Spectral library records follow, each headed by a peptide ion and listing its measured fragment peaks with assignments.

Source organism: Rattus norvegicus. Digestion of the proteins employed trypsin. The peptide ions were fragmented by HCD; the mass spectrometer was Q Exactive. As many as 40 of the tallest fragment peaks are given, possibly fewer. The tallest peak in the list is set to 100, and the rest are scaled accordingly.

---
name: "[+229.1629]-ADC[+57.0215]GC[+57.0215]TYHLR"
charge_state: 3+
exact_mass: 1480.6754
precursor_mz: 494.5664
MZ: [110.072,116.017,133.043,136.076,171.076,175.119,213.134,223.155,230.170,234.126,237.123,243.132,251.150,271.176,271.642,288.203,294.666,301.129,301.207,402.178,408.235,416.234,425.262,433.260,485.256,542.278,548.270,576.264,588.325,605.291,633.286,689.372,702.306,765.322,793.316,849.404,866.370,876.353,894.361,906.424]
I: [66,54,84,64,12,82,41,14,16,10,12,31,20,10,28,58,11,26,25,19,21,100,83,52,65,10,19,47,69,17,83,64,22,26,22,18,11,11,11,12]
ann: ["H immonium",null,"C(cam) immonium","Y immonium",null,"y1","y3^2","internal-HL-28","whole tag",null,null,null,"internal-HL","y2-17",null,"y2","y4^2","internal-YH","b1","internal-TYH","y3-17","b2","y3",null,null,null,"a3","b3","y4","a4","b4","y5",null,"a5","b5","y6","a6","b6-18","b6","y7"]
Match probability: 0.99

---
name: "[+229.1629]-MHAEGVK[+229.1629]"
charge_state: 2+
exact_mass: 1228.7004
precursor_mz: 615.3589
MZ: [110.071,158.130,162.522,173.149,175.119,178.223,178.233,188.159,209.103,226.568,230.170,333.215,349.580,361.211,376.276,406.170,433.296,456.278,470.274,498.269,501.791,515.787,541.307,548.323,569.305,593.371,597.321,606.343,661.405,682.389,732.443,797.418,827.174,854.448,869.502,1000.542,1057.563,1071.573,1072.582,1074.584]
I: [20,3,3,4,6,44,72,4,7,3,84,19,4,36,19,4,100,3,13,29,4,6,12,59,42,4,4,21,22,24,16,40,4,4,19,6,5,6,19,17]
ann: ["H immonium",null,null,null,null,null,null,null,null,null,"whole tag","a1",null,"b1","y1",null,null,null,"a2","b2",null,null,"a3",null,"b3",null,null,null,"y4",null,"y5",null,null,null,"y6",null,null,null,null,null]
Match probability: 0.85
Alternatives: [+229.1629]-MHAEVGK[+229.1629], probability 0.05

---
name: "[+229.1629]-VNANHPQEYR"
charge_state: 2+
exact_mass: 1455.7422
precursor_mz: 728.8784
MZ: [110.072,115.086,158.092,173.149,175.119,226.118,230.170,301.243,329.238,338.182,355.161,401.301,401.519,401.541,401.572,401.598,401.639,443.281,495.767,514.318,546.293,560.288,600.366,628.360,630.875,675.305,692.336,720.364,737.423,765.419,829.392,943.430,1014.467,1128.516,1227.573,1284.595,1298.612,1299.621,1300.627,1301.628]
I: [25,8,21,9,50,32,100,30,28,69,38,9,9,11,29,21,11,29,11,25,8,19,9,75,25,21,45,46,32,66,12,9,9,53,10,8,23,42,43,65]
ann: ["H immonium",null,"y1-17",null,"y1","internal-PQ","whole tag","a1","b1","y2","internal-PQE",null,null,null,null,null,null,"b2","b7^2","b3",null,"b8^2","a4","b4",null,"y5-17","y5","prec-17^2","a5","b5","y6","y7","y8","y9",null,null,null,null,null,null]
Match probability: 0.99